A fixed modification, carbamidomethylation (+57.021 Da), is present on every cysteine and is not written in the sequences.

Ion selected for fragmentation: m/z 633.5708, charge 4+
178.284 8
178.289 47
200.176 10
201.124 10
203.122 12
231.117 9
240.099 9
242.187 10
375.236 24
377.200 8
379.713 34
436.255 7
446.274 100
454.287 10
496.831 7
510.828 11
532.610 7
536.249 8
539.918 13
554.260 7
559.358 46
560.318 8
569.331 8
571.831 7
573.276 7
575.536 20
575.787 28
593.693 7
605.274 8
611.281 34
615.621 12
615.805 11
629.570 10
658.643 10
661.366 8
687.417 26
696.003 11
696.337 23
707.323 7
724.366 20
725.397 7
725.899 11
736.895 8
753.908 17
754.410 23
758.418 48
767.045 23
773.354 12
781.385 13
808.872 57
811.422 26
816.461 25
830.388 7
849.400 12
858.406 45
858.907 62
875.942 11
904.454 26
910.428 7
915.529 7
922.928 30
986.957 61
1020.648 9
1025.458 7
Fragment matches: 201.124: internal SI, 375.236: y3, 446.274: y4, 536.249: b5-H2O, 554.260: b5, 559.358: y5, 611.281: b6, 615.621: b18+++, 687.417: y6, 696.003: b20+++, 696.337: b20+++ M+1, 724.366: b7, 725.397: y13++, 725.899: y13++ M+1, 753.908: y14++, 754.410: y14++ M+1, 773.354: b15++, 781.385: b8, 808.872: b16++, 811.422: y15++, 816.461: y7, 849.400: b17-H2O++, 858.406: b17++, 858.907: b17++ M+1, 875.942: y16++, 904.454: y17++, 910.428: b9, 915.529: y8, 922.928: b18++, 986.957: b19++, 1025.458: b10
Putative IDs:
1. THDSIGLGEDGPTHQAVEQLASLR	confident, 99%
Calculated mass: 2530.2412 Da
Mass error: +5.1 ppm
Bond coverage: 14 of 23
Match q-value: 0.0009
From protein: Transketolase 2 (tktB, P33570)
Organism: Escherichia coli
Precursor neutral mass: 2530.254 Da

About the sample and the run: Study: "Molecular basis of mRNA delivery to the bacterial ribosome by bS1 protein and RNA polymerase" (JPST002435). Derived from Escherichia coli. Conditions of this sample: fraction: peptide SEC fraction 8. Peptides were generated by digestion with trypsin. These are HCD spectra acquired on Orbitrap Fusion Lumos.